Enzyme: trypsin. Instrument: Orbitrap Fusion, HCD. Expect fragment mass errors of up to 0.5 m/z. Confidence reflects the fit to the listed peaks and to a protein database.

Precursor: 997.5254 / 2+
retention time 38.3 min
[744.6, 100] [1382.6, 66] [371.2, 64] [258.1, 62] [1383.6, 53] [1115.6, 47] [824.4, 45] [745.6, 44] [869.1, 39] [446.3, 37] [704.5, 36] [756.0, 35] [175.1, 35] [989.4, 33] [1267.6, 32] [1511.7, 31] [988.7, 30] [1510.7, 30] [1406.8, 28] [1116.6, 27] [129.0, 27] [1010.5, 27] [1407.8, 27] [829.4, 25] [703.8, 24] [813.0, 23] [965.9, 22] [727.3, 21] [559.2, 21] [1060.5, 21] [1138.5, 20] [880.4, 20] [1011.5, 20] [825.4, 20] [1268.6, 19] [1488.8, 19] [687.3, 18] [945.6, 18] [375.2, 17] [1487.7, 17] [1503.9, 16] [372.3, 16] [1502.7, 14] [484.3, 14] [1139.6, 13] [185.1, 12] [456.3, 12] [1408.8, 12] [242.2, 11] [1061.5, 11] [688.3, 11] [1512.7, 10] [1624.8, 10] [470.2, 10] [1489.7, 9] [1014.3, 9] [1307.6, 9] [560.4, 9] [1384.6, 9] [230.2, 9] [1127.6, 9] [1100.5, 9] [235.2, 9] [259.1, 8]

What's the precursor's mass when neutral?
Mass (neutral) 1993.036 Da, computed as (m/z − 1.00728) × 2.

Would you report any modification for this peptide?
No modifications to list.

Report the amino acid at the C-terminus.
R = arginine.

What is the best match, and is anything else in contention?
WALLKDEQSVHQIAAER
Confidence: firm, 99%

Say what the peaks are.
{"175.1": "y1", "375.2": "y3", "446.3": "y4", "559.2": "y5", "687.3": "y6", "824.4": "y7", "1010.5": "y9", "1138.5": "y10", "1267.6": "y11", "1382.6": "y12", "1510.7": "y13", "756.0": "y13^2+", "869.1": "y15^2+", "258.1": "b2", "371.2": "b3", "484.3": "b4", "727.3": "b6", "1307.6": "b11", "230.2": "a2", "456.3": "a4", "988.7": "prec-H2O^2+", "989.4": "prec-NH3^2+", "372.3": "b3 13C", "560.4": "y5 13C", "825.4": "y7 13C", "1011.5": "y9 13C", "1139.6": "y10 13C", "1268.6": "y11 13C", "1383.6": "y12 13C", "1511.7": "y13 13C"}

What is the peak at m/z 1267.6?
The ion observed at m/z 1267.6 is y11. It represents the last 11 residues (EQSVHQIAAER), charge 1+.

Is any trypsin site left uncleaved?
1; cleavage was missed after K5.

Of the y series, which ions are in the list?
y1, y3, y4, y5, y6, y7, y9, y10, y11, y12, y13 and y15.

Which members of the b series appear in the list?
b2, b3, b4, b6 and b11.